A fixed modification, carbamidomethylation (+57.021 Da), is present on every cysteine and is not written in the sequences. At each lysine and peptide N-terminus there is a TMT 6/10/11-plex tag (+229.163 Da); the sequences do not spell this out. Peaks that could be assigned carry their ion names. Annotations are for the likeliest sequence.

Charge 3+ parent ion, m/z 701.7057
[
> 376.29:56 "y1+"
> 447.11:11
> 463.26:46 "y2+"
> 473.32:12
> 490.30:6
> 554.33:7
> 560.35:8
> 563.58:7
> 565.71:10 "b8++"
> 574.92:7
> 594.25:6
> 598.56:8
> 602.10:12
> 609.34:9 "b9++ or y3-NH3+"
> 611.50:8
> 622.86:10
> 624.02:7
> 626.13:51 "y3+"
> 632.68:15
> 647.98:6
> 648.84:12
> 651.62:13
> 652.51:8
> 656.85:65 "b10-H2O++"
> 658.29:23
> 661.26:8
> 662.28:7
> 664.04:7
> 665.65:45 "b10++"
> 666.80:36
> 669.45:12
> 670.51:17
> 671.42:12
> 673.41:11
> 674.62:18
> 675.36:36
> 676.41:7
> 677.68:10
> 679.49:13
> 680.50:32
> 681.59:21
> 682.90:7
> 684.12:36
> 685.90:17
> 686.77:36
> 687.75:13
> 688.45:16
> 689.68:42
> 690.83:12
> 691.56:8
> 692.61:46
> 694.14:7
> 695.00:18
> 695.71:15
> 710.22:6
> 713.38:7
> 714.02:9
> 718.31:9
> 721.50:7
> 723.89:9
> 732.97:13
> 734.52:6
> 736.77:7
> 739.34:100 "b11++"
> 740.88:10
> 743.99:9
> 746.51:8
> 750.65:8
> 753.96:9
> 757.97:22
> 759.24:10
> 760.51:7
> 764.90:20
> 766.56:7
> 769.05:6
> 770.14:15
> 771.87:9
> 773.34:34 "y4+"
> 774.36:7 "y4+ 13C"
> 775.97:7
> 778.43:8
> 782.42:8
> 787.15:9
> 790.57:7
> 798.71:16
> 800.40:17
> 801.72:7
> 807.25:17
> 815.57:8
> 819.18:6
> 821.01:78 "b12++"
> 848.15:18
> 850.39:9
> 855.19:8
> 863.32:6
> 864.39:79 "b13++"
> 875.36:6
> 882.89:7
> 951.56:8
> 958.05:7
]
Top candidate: LVCVGPDCSLFYSK
Probability: 0.90
Elemental formula: C89[13C]8H153N19[15N]2O26S2
Precursor error: +0.3 ppm
Matched intensity: 35%
Bonds covered: 5 of 13
From protein: Cysteine-rich DPF motif domain-containing protein 1 (Cdpf1, Q8R3A2)
Protein positions: 70-83
Protein's organism: Mus musculus
Order taken from the database: L1-C8, S9-L10

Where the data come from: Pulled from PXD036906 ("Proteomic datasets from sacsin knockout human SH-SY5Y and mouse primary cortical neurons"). The sample was sourced from Mus musculus. The protease used was trypsin. How were the ions fragmented? By CID. Fragment tolerance: 0.5 m/z.